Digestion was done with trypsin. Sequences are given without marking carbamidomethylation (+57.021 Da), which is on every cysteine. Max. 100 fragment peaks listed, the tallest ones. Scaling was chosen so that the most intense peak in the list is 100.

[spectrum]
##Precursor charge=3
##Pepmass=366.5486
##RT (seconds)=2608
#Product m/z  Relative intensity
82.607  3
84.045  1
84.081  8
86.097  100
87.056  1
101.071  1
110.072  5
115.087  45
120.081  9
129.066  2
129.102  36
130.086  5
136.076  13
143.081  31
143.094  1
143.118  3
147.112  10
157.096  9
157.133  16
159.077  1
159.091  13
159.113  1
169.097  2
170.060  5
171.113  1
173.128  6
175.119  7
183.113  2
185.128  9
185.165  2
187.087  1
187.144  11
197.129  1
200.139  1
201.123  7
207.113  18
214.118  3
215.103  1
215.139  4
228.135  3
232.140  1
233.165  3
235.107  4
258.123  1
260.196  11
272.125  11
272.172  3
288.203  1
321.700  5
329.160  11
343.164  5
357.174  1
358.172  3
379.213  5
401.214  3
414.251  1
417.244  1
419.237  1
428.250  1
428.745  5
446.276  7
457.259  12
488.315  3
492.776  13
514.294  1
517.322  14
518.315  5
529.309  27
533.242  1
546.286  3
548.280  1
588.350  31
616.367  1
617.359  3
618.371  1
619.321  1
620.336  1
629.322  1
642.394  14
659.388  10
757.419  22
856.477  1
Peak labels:
* 84.045 = immonium E-18
* 84.081 = immonium K-17
* 86.097 = immonium L/I
* 129.102 = y1-18
* 130.086 = y1-17
* 147.112 = y1
* 157.133 = a2
* 185.128 = b2
* 228.135 = AGV internal
* 272.125 = GVD internal
* 321.700 = y5^2
* 379.213 = y6^2
* 428.745 = y7^2
* 457.259 = y8^2
* 492.776 = y9^2
* 529.309 = y4
* 642.394 = y5
* 757.419 = y6
Likeliest peptide: IAGVDLPREK (0.99)
Mods: none | Intensity explained: 46% | Backbone bonds with an ion: 7 of 9 | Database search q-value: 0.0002 | Neutral mass: 1096.624 Da | Order not fixed by the main ion series: P7-E9